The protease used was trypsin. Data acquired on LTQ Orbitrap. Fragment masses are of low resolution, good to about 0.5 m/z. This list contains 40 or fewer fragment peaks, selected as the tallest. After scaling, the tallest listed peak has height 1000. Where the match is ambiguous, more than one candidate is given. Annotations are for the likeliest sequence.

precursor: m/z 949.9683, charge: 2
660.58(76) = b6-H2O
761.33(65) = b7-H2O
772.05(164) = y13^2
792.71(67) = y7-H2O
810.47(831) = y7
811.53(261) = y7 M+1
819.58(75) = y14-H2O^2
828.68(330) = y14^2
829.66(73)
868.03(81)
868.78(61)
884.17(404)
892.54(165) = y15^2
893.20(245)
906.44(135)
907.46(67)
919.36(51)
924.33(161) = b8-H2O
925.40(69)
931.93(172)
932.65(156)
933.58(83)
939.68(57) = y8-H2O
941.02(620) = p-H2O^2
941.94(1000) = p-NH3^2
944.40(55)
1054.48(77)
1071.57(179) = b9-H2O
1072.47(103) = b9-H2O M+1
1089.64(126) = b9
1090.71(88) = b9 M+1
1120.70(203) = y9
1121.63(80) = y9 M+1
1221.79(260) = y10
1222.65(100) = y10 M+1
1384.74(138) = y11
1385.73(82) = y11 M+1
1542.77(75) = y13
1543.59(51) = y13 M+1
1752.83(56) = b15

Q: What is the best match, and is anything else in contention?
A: DQIGTYTYFPSTQLHK
Match confidence: secure, 99%
Also possible: none